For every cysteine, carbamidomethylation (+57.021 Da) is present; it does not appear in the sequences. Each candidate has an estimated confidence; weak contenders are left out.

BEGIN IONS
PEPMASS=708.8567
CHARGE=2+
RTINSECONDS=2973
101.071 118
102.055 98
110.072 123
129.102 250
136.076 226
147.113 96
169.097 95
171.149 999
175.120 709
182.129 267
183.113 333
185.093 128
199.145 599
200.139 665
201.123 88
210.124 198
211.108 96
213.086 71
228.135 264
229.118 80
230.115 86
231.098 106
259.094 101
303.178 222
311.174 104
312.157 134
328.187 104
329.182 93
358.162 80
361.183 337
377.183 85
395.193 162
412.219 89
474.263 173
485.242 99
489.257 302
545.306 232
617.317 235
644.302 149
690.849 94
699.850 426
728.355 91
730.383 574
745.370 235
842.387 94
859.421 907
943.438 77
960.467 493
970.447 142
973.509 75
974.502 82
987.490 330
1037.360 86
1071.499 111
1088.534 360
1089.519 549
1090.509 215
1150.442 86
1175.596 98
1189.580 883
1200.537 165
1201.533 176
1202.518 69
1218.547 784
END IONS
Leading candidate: QVTTQEGQDLAAR, 99%
Mods: none; Formula: C57H97N19O23; Error: -1.1 ppm; Intensity explained: 47%; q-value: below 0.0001; Protein match: VWFA domain-containing protein (DPMN_101874, A0A9D4LK65); Observed mass: 1415.699 Da
Peak annotations:
a1+: 101.071
imm. E: 102.055
y1+: 175.120
VT-H2O internal: 183.113
a2+: 200.139
VT internal: 201.123
b2-H2O+: 210.124
b2-NH3+: 211.108
b2+: 228.135
DL internal: 229.118
TQ internal: 230.115
b3-H2O+: 311.174
b3-NH3+: 312.157
b3+: 329.182
b4-H2O+: 412.219
y9-H2O++: 485.242
y5+: 545.306
precursor-H2O++: 699.850
y7+: 730.383
y8-NH3+: 842.387
y8+: 859.421
y9-NH3+: 970.447
y9+: 987.490
y10-NH3+: 1071.499
y10+: 1088.534
y11+: 1189.580

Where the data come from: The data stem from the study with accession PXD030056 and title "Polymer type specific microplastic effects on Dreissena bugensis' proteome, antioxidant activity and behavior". Sample from Dreissena rostriformis bugensis. Sample conditions: material: digestive gland. Digested with trypsin. MS instrument: Q Exactive HF-X.